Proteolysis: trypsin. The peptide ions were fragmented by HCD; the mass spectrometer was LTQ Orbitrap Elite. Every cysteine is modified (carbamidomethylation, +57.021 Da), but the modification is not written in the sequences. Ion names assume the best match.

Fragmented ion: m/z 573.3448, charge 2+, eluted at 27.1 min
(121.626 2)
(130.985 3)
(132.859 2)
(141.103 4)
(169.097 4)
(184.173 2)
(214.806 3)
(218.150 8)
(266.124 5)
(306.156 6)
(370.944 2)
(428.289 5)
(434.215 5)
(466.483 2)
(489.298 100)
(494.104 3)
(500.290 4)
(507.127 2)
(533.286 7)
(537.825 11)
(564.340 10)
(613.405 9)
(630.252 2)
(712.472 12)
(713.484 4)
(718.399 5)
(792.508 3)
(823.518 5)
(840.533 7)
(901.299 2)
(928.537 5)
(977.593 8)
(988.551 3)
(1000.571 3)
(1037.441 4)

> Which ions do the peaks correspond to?
a(2)	141.103
b(2)	169.097
y(2)	218.150
internal HQ	266.124
b(3)	306.156
y(4)	428.289
b(4)	434.215
y(9)++	489.298
b(10)++	500.290
b(5)	533.286
y(10)++	537.825
precursor-H2O++	564.340
y(6)	613.405
y(7)	712.472
b(7)	718.399
y(8)	840.533
b(9)	928.537
y(9)	977.593

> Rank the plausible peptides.
APHQVGKPIAK (prob. 0.99)

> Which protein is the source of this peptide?
Acetyl-CoA hydrolase (ACH1, P32316), residues 94 to 104.

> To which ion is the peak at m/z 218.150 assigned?
m/z 218.150 corresponds to y(2), i.e. the last 2 residues (AK), charge 1+.

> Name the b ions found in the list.
b2, b3, b4, b5, b7, b9 and b10.